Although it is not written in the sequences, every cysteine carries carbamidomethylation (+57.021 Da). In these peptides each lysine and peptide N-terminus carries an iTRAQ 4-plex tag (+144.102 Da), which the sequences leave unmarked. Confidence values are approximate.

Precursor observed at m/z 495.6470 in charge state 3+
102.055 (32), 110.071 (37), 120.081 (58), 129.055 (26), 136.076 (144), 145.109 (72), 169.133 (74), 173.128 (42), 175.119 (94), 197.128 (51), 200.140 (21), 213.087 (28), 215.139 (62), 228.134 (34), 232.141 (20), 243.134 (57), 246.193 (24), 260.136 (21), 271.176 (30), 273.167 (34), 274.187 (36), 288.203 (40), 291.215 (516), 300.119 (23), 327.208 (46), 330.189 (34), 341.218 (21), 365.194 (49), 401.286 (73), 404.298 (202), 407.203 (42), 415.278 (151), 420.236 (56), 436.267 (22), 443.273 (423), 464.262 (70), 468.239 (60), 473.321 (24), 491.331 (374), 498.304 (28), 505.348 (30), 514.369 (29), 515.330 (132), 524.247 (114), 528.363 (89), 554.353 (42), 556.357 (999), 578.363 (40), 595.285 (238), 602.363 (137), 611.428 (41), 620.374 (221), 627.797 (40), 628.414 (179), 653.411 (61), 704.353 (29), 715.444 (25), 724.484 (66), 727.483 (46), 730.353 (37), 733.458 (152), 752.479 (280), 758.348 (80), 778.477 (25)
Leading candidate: QGLLPVLESLK
Assignment confidence: near certain, 99%
Competing matches: n/a
Modified residues: only the fixed ones
Formula: C63[13C]6H121N15[15N]2O18
Precursor mass error: -1.7 ppm
Bonds covered: 10 of 10
Protein match: Apolipoprotein A-I (APOA1, P15497)
Stretches of unproven order: none
Interpreted peaks:
mz,ion
102.055,E immonium
145.109,intact tag
169.133,PV-CO internal
197.128,PV internal
215.139,LE-CO internal
243.134,LE internal
273.167,b1
274.187,y1-NH3
291.215,y1
330.189,b2
404.298,y2
415.278,a3
443.273,b3
473.321,y3-H2O
491.331,y3
528.363,a4
556.357,b4
602.363,y4-H2O
620.374,y4
653.411,b5
715.444,y5-H2O
724.484,a6
733.458,y5
752.479,b6

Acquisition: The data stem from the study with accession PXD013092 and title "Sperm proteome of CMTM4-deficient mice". Species of origin: Mus musculus. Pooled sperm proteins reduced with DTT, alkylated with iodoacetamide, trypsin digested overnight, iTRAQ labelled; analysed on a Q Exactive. Sample details: material: sperm; itraq mix: Cmtm4 knockout and wild type. The digest was prepared with trypsin. Measurements were performed with Q Exactive as the instrument.